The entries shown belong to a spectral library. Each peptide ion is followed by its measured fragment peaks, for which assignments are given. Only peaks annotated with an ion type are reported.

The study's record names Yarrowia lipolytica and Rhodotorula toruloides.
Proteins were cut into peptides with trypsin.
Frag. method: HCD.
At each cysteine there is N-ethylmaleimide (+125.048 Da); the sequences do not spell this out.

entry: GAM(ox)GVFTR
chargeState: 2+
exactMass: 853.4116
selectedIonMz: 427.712
peak_list:
  120.080: 3  # imm. F
  129.065: 7  # b2+
  158.092: 2  # y1-NH3+
  175.118: 11  # y1+
  177.068: 2  # internal M(ox)G-CO
  205.064: 5  # internal M(ox)G
  212.102: 6  # b3-CH4SO+
  219.080: 2  # internal AM(ox)
  249.124: 1  # internal FT
  258.090: 1  # b3-H2O+
  259.140: 3  # y2-NH3+
  269.123: 2  # b4-CH4SO+
  276.100: 9  # b3+
  276.166: 8  # y2+
  304.132: 5  # internal M(ox)GV
  331.684: 42  # y6-CH4SO++
  333.123: 4  # b4+
  354.679: 1  # y6-H2O++
  355.170: 7  # y6-NH3++
  363.683: 14  # y6++
  368.193: 4  # b5-CH4SO+
  395.713: 24  # p-CH4SO++
  406.208: 4  # y3-NH3+
  423.234: 51  # y3+
  522.303: 14  # y4+
  562.296: 2  # y5-NH3+
  579.324: 100  # y5+
  662.360: 17  # y6-CH4SO+
  726.359: 18  # y6+
Confidence: 99%

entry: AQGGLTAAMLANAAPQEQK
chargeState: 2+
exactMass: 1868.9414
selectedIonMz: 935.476
peak_list:
  147.112: 6  # y1+
  200.103: 7  # b2+
  275.170: 6  # y2+
  299.172: 4  # internal LAN
  314.145: 5  # b4+
  386.202: 6  # y3-H2O+
  399.233: 8  # a5+
  404.214: 6  # y3+
  427.228: 7  # b5+
  483.218: 6  # internal PQEQ
  510.268: 5  # b6-H2O+
  528.275: 5  # b6+
  581.306: 7  # b7-H2O+
  582.292: 5  # b7-NH3+
  599.319: 9  # b7+
  629.325: 100  # y5+
  642.354: 5  # a8+
  652.335: 5  # b8-H2O+
  670.349: 9  # b8+
  700.362: 29  # y6+
  771.401: 25  # y7+
  783.382: 4  # b9-H2O+
  801.389: 7  # b9+
  885.441: 33  # y8+
  896.466: 4  # b10-H2O+
  914.479: 6  # b10+
  926.463: 9  # p-H2O++
  956.480: 43  # y9+
  985.510: 4  # b11+
  1069.561: 35  # y10+
  1170.601: 8  # b13+
  1200.604: 37  # y11+
  1241.627: 7  # b14+
  1271.641: 43  # y12+
  1342.677: 22  # y13+
  1443.726: 34  # y14+
  1670.865: 7  # y17+
Confidence: 99%

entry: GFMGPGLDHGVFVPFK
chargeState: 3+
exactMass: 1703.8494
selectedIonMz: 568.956
peak_list:
  120.080: 23  # imm. F
  129.102: 3  # y1-H2O+
  130.086: 2  # y1-NH3+
  147.112: 7  # y1+
  155.081: 2  # internal GP
  177.102: 62  # a2+
  189.069: 2  # internal MG
  205.097: 16  # b2+
  212.101: 1  # internal GPG
  217.133: 2  # internal PF-CO
  245.128: 4  # internal PF
  294.181: 3  # y2+
  318.128: 2  # b3-H2O+
  336.138: 3  # b3+
  365.164: 2  # a4+
  373.223: 2  # y3-H2O+
  383.192: 3  # internal PGLD
  391.234: 40  # y3+
  393.159: 3  # b4+
  465.763: 3  # y8++
  490.301: 3  # y4+
  500.927: 2  # y14+++
  523.276: 2  # y9++
  562.953: 6  # p-H2O+++
  579.822: 2  # y10++
  608.329: 7  # y11++
  637.368: 4  # y5+
  647.849: 3  # y12-H2O++
  656.855: 48  # y12++
  676.359: 8  # y13-H2O++
  685.366: 100  # y13++
  741.885: 3  # y14-H2O++
  750.886: 69  # y14++
  793.458: 8  # y7+
  930.515: 8  # y8+
  1045.542: 8  # y9+
  1215.641: 3  # y11+
Confidence: 99%